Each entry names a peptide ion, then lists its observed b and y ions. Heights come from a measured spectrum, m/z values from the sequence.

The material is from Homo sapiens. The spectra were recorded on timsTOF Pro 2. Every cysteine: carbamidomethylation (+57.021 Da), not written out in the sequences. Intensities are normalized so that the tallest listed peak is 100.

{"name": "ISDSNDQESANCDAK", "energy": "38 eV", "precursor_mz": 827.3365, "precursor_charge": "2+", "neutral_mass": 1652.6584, "mz": [333.177, 403.182, 493.208, 632.252, 678.288, 760.311, 765.320, 889.353, 894.362, 976.385, 1022.421, 1137.448, 1453.550, 1540.582], "y": [76, 68, 100, 69, 96, 66, 99, 54, 76, 43, 70, 72, 45, 80], "annotation": ["y3", "b4", "y4", "b6", "y6", "b7", "y7", "b8", "y8", "b9", "y9", "y10", "y13", "y14"]}

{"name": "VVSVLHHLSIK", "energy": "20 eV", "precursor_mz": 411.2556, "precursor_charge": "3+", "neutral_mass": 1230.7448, "mz": [347.229, 424.261, 460.313, 517.311, 566.846, 597.372, 734.431, 847.515, 1033.615], "y": [52, 76, 3, 90, 100, 30, 26, 32, 30], "annotation": ["y3", "y7²⁺", "y4", "y9²⁺", "y10²⁺", "y5", "y6", "y7", "y9"]}

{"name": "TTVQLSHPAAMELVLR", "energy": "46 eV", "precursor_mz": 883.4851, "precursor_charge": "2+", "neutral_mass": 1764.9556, "mz": [302.171, 430.230, 500.355, 767.405, 831.476, 999.566, 1136.625, 1223.656], "y": [70, 45, 100, 89, 50, 64, 34, 51], "annotation": ["b3", "b4", "y4", "b7", "y7", "y9", "y10", "y11"]}

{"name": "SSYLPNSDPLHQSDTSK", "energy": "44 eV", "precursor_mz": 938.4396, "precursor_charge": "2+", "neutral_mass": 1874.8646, "mz": [338.135, 662.314, 802.369, 961.426, 1012.506, 1127.533, 1426.660], "y": [88, 52, 100, 82, 71, 59, 38], "annotation": ["b3", "b6", "y7", "b9", "y9", "y10", "b13"]}